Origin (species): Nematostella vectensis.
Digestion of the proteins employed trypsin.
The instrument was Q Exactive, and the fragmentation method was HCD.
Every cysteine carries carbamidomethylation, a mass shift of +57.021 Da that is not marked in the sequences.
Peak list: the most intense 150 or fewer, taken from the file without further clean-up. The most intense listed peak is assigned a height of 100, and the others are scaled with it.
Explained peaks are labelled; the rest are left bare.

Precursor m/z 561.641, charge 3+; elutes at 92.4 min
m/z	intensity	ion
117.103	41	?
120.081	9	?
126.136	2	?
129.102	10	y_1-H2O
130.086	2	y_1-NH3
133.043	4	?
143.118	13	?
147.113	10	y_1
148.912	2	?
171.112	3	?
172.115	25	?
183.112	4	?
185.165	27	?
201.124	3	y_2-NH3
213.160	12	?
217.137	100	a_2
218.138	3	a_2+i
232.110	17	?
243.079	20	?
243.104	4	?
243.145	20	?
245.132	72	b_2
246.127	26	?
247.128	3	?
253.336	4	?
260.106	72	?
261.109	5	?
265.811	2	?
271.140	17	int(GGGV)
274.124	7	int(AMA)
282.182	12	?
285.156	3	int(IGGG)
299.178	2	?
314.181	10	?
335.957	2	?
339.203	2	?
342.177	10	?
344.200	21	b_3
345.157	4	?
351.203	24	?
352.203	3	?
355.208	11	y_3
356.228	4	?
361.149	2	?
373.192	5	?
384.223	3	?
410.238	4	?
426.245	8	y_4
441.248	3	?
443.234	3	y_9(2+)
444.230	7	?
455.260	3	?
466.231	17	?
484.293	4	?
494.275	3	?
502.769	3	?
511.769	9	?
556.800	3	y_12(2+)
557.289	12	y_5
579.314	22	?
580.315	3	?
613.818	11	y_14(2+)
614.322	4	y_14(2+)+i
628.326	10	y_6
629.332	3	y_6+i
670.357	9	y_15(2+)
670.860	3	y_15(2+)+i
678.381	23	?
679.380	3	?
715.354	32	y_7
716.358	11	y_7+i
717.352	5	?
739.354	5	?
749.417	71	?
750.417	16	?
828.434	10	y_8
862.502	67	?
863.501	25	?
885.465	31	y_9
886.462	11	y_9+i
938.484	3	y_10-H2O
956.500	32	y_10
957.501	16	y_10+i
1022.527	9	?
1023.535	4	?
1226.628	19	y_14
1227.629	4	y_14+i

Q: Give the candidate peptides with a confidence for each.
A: MLVIGGGVAGLSAMAHAK - almost certain, 99%

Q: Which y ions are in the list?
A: y1, y3, y4, y5, y6, y7, y8, y9, y10, y12, y14 and y15.

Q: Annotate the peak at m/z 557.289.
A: Peak m/z 557.289 -> y_5: the last 5 residues (MAHAK), charge 1+.

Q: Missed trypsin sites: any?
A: Count: 0.

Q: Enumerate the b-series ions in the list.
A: b2 and b3.